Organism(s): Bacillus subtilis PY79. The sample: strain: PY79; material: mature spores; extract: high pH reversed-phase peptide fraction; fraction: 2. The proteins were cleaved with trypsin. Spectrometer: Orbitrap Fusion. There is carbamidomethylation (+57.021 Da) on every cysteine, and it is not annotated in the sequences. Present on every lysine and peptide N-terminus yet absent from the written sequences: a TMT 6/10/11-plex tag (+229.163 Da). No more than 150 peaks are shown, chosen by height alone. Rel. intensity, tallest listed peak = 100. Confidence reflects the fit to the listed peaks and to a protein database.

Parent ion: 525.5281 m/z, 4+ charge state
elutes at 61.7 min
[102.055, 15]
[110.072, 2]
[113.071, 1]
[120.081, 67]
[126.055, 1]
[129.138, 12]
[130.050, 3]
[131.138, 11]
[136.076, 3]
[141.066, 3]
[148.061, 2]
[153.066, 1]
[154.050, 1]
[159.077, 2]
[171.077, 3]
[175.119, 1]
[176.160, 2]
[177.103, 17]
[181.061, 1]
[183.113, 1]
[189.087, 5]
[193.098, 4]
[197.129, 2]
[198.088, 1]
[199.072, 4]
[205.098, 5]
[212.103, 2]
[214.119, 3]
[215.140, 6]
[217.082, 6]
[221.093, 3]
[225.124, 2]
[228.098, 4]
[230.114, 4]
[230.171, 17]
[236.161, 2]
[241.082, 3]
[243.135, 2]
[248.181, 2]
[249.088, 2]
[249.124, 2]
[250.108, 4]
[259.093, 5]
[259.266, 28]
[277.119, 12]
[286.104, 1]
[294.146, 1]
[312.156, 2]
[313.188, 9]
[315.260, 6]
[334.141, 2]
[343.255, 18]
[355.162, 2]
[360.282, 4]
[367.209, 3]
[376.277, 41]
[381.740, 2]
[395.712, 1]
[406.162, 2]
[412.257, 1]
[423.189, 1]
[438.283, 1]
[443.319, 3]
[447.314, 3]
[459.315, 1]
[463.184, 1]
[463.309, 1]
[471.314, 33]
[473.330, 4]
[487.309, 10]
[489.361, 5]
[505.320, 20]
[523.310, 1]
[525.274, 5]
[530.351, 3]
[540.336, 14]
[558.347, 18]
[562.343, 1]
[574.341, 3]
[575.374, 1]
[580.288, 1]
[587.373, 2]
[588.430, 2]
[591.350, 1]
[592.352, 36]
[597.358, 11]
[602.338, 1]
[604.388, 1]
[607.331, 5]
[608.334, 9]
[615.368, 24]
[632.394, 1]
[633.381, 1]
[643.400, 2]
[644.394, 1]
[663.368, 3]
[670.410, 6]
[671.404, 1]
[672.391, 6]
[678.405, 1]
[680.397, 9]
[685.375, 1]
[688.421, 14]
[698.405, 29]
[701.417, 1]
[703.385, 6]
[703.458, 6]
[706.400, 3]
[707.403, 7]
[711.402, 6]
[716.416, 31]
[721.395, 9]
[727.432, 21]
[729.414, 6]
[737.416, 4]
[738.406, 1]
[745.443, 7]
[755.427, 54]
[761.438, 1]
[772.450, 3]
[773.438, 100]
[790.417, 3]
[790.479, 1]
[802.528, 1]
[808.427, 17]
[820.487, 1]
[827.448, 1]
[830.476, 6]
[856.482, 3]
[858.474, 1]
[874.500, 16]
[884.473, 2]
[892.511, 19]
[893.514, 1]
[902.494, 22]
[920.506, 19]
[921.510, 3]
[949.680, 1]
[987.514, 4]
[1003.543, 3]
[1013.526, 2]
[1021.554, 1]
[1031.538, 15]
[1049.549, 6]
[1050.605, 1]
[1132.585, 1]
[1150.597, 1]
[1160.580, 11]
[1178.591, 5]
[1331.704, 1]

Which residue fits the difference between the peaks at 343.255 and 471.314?
Peak-to-peak difference 128.059; matches glutamine (Q), residue mass 128.059.

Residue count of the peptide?
Number of residues: 15.

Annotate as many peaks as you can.
b6 = 773.438, Imm-F = 120.081, b6-H2O = 755.427, y1 = 376.277, y3 = 592.352, b2 = 471.314, b5 = 716.416, b5-H2O = 698.405, b4 = 615.368, b7-H2O = 902.494, y2 = 505.320, b7 = 920.506, a7 = 892.511, b1 = 343.255, b3 = 558.347, y5 = 808.427, whole tag = 230.171, int(GF-CO) = 177.103, b8-H2O = 1031.538, Imm-E = 102.055, a5 = 688.421, b3-H2O = 540.336, reporter ion = 129.138, int(FE) = 277.119, b4-H2O = 597.358, reporter ion = 131.138, b9-H2O = 1160.580, y2-H2O = 487.309, y4 = 721.395, a6 = 745.443, int(EL-CO) = 215.140, b8 = 1049.549, y4-H2O = 703.385, int(SE) = 217.082, a1 = 315.260, b9 = 1178.591, int(EE) = 259.093, int(SE-CO) = 189.087, int(GF) = 205.098, int(SE-H2O) = 199.072, a3 = 530.351, y5-H2O = 790.417, a2 = 443.319, b7+i = 921.510, int(GT-H2O) = 141.066, int(EE-H2O) = 241.082, y3-H2O = 574.341, int(EL-H2O) = 225.124, int(GFE) = 334.141, int(FE-CO) = 249.124, a4 = 587.373, int(FEE) = 406.162, int(GT) = 159.077, int(EL) = 243.135, y5-H2O^2 = 395.712, a8 = 1021.554, a9 = 1150.597, int(GFEE) = 463.184, a7+i = 893.514

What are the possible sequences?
{"LQSGTGFEELSESEK": "very strong"}

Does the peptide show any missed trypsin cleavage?
No missed sites.